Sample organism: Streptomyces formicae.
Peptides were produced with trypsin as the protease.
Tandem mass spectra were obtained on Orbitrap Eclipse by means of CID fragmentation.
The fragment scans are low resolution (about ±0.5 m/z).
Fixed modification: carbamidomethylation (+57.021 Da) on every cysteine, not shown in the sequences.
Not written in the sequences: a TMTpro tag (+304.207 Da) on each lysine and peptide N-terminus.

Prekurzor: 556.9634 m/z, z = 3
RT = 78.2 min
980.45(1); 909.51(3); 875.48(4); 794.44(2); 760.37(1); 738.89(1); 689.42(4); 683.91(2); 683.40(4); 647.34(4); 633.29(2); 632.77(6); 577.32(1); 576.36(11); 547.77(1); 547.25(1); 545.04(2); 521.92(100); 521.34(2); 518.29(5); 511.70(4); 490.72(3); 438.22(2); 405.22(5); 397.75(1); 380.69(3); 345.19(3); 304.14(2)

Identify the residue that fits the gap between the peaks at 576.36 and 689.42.
The match is leucine or isoleucine (L/I): gap 113.06, residue mass 113.08.

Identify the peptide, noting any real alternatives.
* DGVIADFEITER [0.99]

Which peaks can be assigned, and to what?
[(576.36, "b3"), (632.77, "b9^2+"), (405.22, "y3"), (518.29, "y4"), (683.40, "b10^2+"), (689.42, "b4"), (511.70, "b7^2+"), (647.34, "y5"), (875.48, "b6"), (909.51, "y7"), (490.72, "y8^2+"), (304.14, "y2"), (794.44, "y6"), (438.22, "b6^2+"), (980.45, "y8"), (577.32, "b3 isotope")]

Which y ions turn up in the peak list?
y2, y3, y4, y5, y6, y7 and y8.

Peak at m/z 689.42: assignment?
m/z 689.42 is labelled b4, which refers to the first 4 residues (DGVI), charge 1+.

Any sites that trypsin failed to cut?
No.

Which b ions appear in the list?
b3, b4, b6, b7, b9 and b10.